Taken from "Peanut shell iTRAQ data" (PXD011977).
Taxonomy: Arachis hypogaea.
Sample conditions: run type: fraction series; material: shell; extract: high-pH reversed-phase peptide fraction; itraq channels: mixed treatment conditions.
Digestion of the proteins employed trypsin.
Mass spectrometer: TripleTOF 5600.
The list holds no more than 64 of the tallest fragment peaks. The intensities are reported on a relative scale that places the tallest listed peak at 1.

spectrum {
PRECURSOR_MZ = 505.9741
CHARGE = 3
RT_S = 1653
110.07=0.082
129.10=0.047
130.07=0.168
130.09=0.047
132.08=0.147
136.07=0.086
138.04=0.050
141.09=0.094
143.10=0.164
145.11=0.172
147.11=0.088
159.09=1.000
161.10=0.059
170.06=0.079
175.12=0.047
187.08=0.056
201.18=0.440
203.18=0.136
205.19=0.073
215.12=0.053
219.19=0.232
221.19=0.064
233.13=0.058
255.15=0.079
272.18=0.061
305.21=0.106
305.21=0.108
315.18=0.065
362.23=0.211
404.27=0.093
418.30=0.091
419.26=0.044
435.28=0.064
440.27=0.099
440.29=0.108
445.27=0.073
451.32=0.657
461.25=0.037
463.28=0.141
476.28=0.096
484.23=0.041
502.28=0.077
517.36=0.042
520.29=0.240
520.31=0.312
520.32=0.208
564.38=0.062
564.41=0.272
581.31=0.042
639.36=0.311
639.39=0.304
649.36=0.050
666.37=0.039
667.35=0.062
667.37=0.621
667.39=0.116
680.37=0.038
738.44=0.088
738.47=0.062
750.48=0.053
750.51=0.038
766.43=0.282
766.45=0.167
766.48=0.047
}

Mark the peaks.
159.09 = immonium W, 305.21 = tag ion, 362.23 = b1, 435.28 = a2, 445.27 = b2-H2O, 451.32 = y1, 463.28 = b2, 520.31 = b3, 564.41 = y2, 649.36 = b4-H2O, 667.37 = b4, 738.44 = a5, 750.48 = y3, 766.45 = b5

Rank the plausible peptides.
(itraq8)-GTGFVWLK(itraq8)
Posterior probability: 99%

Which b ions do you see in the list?
b1, b2, b3, b4 and b5.

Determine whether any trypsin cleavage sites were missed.
Zero missed sites.

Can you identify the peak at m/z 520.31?
m/z 520.31 is b3: the first 3 residues (GTG), charge 1+.